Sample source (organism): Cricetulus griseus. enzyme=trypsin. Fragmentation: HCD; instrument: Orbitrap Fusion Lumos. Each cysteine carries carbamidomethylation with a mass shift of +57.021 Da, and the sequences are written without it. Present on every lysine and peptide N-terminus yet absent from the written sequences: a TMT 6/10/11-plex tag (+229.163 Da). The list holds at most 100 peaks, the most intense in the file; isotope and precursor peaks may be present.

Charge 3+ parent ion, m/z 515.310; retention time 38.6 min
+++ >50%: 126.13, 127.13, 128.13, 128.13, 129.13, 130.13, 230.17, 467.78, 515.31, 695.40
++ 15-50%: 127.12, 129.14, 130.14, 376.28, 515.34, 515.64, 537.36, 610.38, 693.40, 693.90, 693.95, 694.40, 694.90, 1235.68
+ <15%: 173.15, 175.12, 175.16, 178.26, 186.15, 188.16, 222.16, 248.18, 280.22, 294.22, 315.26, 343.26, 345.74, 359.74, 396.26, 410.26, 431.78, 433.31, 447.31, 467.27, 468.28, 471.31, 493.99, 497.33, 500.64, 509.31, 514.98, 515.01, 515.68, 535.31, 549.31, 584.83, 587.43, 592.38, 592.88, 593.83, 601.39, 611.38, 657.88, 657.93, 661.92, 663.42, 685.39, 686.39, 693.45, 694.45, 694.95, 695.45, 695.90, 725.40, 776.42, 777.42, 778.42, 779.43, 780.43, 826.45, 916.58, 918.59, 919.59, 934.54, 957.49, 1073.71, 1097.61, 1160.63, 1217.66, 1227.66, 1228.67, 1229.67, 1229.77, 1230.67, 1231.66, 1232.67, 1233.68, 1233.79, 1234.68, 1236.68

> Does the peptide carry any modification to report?
No.

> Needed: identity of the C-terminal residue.
It is lysine (K).

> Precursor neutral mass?
Evaluating 3 × (m/z − 1.00728) gives 1542.908 Da.

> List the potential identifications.
1. KMTDYAK	99%

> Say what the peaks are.
126.13 is reporter, 127.12 is reporter, 127.13 is reporter, 128.13 is reporter, 128.13 is reporter, 129.13 is reporter, 129.14 is reporter, 130.13 is reporter, 130.14 is reporter, 230.17 is whole tag, 294.22 is b1++, 359.74 is b2++, 376.28 is y1, 410.26 is b3++, 447.31 is y2, 467.78 is b4++, 468.28 is b4++ isotope, 509.31 is parent-H2O+++, 515.31 is parent+++, 515.64 is parent+++ isotope, 549.31 is b5++, 584.83 is b6++, 587.43 is b1, 610.38 is y3, 611.38 is y3 isotope, 725.40 is y4, 826.45 is y5, 934.54 is b4, 957.49 is y6, 1097.61 is b5

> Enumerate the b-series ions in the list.
b1, b2, b3, b4, b5 and b6.

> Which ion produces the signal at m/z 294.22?
m/z 294.22: b1++, the first residue (K), charge 2+.